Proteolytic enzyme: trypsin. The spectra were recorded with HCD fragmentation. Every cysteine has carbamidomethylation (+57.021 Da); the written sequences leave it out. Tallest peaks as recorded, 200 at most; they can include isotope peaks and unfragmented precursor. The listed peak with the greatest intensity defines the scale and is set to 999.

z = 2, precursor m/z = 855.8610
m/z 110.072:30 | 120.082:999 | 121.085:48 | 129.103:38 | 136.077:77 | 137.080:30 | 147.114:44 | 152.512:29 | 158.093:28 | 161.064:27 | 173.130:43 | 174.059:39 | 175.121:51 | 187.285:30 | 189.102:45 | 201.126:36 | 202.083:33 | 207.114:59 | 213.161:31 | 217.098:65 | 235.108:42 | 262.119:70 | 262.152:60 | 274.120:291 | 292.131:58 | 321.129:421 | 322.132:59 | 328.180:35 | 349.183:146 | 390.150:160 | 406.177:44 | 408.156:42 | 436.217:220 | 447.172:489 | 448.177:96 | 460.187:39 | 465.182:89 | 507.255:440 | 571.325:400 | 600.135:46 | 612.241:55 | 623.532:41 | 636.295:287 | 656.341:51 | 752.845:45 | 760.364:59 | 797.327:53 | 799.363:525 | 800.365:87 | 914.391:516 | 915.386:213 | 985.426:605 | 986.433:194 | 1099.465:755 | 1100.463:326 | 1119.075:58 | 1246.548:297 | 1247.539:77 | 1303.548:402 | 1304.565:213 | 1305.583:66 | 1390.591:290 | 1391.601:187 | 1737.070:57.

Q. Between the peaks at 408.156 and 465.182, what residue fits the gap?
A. A residue mass of 57.021, that of glycine (G), matches the observed gap of 57.026.

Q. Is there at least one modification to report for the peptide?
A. Yes; acetylation on the N-terminus.

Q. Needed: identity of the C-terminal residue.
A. Arginine, symbol R.

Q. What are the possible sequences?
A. [Acetyl]-MFSGFNADYEASSSR 99%

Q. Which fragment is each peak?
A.
mz,ion
120.082,imm F
1099.465,y(10)
985.426,y(9)
799.363,y(7)
914.391,y(8)
447.172,b(4)-H2O
507.255,y(5)
321.129,b(2)
1303.548,y(12)
1100.463,y(10) isotope
1246.548,y(11)
274.120,internal-FSG-H2O
1390.591,y(13)
636.295,y(6)
436.217,y(4)
915.386,y(8) isotope
986.433,y(9) isotope
1391.601,y(13) isotope
390.150,b(3)-H2O
349.183,y(3)
448.177,b(4)-H2O isotope
465.182,b(4)
800.365,y(7) isotope
136.077,imm Y
262.119,internal-FN
217.098,internal-FS-H2O
262.152,y(2)
207.114,internal-FS-CO
322.132,b(2) isotope
292.131,internal-FSG
612.241,b(5)
797.327,b(7)
175.121,y(1)
121.085,imm F isotope
406.177,internal-SGFN
408.156,b(3)
235.108,internal-FS
174.059,b(1)
158.093,y(1)-NH3

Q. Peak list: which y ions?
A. y1, y2, y3, y4, y5, y6, y7, y8, y9, y10, y11, y12 and y13.